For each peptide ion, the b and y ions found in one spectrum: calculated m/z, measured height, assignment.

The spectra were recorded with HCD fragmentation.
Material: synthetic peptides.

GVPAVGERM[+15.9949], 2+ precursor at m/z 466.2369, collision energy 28
mass 157.10, rel 4, ann b2 | mass 166.05, rel 1, ann y1 | mass 254.15, rel 2, ann b3 | mass 304.15, rel 1, ann y5++ | mass 322.15, rel 1, ann y2
mass 325.19, rel 3, ann b4 | mass 388.19, rel 100, ann y7++ | mass 424.26, rel 1, ann b5 | mass 437.73, rel 1, ann y8++ | mass 451.20, rel 1, ann y3
mass 508.22, rel 22, ann y4 | mass 607.29, rel 35, ann y5 | mass 610.32, rel 1, ann b7 | mass 678.32, rel 22, ann y6 | mass 775.38, rel 14, ann y7
mass 874.45, rel 1, ann y8

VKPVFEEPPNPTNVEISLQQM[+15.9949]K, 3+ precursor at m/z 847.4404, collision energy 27
mass 147.11, rel 7, ann y1 | mass 228.17, rel 47, ann b2 | mass 294.15, rel 17, ann y2 | mass 325.22, rel 5, ann b3 | mass 332.18, rel 1, ann y5++
mass 375.69, rel 2, ann y6++ | mass 415.23, rel 1, ann b7++ | mass 422.21, rel 19, ann y3 | mass 424.29, rel 6, ann b4 | mass 432.24, rel 8, ann y7++
mass 463.75, rel 9, ann b8++ | mass 496.76, rel 2, ann y8++ | mass 512.28, rel 2, ann b9++ | mass 546.29, rel 3, ann y9++ | mass 550.27, rel 30, ann y4
mass 569.30, rel 11, ann b10++ | mass 571.36, rel 4, ann b5 | mass 617.83, rel 5, ann b11++ | mass 653.84, rel 1, ann y11++ | mass 663.35, rel 29, ann y5
mass 668.35, rel 17, ann b12++ | mass 700.40, rel 11, ann b6 | mass 702.36, rel 69, ann y12++ | mass 725.37, rel 32, ann b13++ | mass 750.38, rel 100, ann y6
mass 759.39, rel 6, ann y13++ | mass 774.91, rel 37, ann b14++ | mass 807.91, rel 5, ann y14++ | mass 829.45, rel 61, ann b7 | mass 839.43, rel 25, ann b15++
mass 856.44, rel 68, ann y15++ | mass 863.47, rel 68, ann y7 | mass 895.97, rel 7, ann b16++ | mass 920.96, rel 1, ann y16++ | mass 926.50, rel 7, ann b8
mass 939.49, rel 4, ann b17++ | mass 992.51, rel 92, ann y8 | mass 996.03, rel 1, ann b18++ | mass 1023.55, rel 2, ann b9 | mass 1060.06, rel 2, ann b19++
mass 1091.58, rel 32, ann y9 | mass 1108.55, rel 4, ann y19++ | mass 1137.59, rel 71, ann b10 | mass 1157.08, rel 8, ann y20++ | mass 1205.62, rel 45, ann y10
mass 1306.67, rel 7, ann y11 | mass 1335.69, rel 7, ann b12 | mass 1403.72, rel 13, ann y12 | mass 1449.74, rel 5, ann b13 | mass 1517.76, rel 2, ann y13
mass 1548.81, rel 3, ann b14 | mass 1614.82, rel 2, ann y14 | mass 1677.85, rel 2, ann b15 | mass 1711.87, rel 3, ann y15

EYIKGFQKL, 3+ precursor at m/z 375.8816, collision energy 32
mass 132.10, rel 30, ann y1 | mass 260.20, rel 82, ann y2 | mass 268.17, rel 3, ann y4++ | mass 360.72, rel 82, ann y6++ | mass 388.26, rel 20, ann y3
mass 417.27, rel 20, ann y7++ | mass 535.32, rel 14, ann y4 | mass 592.35, rel 100, ann y5 | mass 720.44, rel 60, ann y6

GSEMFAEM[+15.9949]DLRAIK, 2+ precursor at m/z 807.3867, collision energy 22
mass 147.11, rel 51, ann y1 | mass 260.20, rel 10, ann y2 | mass 274.10, rel 29, ann b3 | mass 331.23, rel 18, ann y3 | mass 405.14, rel 17, ann b4
mass 487.34, rel 13, ann y4 | mass 552.21, rel 18, ann b5 | mass 600.42, rel 22, ann y5 | mass 605.32, rel 25, ann y10++ | mass 623.25, rel 12, ann b6
mass 642.27, rel 73, ann b11++ | mass 670.84, rel 41, ann y11++ | mass 677.79, rel 100, ann b12++ | mass 734.33, rel 18, ann b13++ | mass 735.36, rel 11, ann y12++
mass 752.29, rel 12, ann b7 | mass 778.88, rel 31, ann y13++ | mass 862.48, rel 29, ann y7 | mass 991.52, rel 21, ann y8 | mass 1014.35, rel 18, ann b9
mass 1062.56, rel 48, ann y9 | mass 1209.63, rel 23, ann y10 | mass 1283.54, rel 15, ann b11 | mass 1354.58, rel 27, ann b12 | mass 1467.66, rel 50, ann b13

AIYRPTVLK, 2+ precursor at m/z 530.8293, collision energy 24
mass 147.11, rel 52, ann y1 | mass 185.13, rel 8, ann b2 | mass 260.20, rel 33, ann y2 | mass 359.27, rel 2, ann y3 | mass 401.23, rel 5, ann b7++
mass 438.77, rel 8, ann y7++ | mass 457.78, rel 8, ann b8++ | mass 495.31, rel 5, ann y8++ | mass 504.29, rel 8, ann b4 | mass 557.37, rel 6, ann y5
mass 702.39, rel 11, ann b6 | mass 713.47, rel 2, ann y6 | mass 801.46, rel 79, ann b7 | mass 876.53, rel 26, ann y7 | mass 914.55, rel 100, ann b8

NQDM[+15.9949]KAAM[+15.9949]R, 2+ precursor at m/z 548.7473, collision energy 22
mass 175.12, rel 34, ann y1 | mass 243.11, rel 85, ann b2 | mass 358.14, rel 63, ann b3 | mass 370.18, rel 30, ann y6++ | mass 393.19, rel 40, ann y3
mass 427.70, rel 40, ann y7++ | mass 464.23, rel 65, ann y4 | mass 491.73, rel 64, ann y8++ | mass 505.17, rel 26, ann b4 | mass 592.32, rel 23, ann y5
mass 633.27, rel 19, ann b5 | mass 704.30, rel 15, ann b6 | mass 739.36, rel 70, ann y6 | mass 854.39, rel 100, ann y7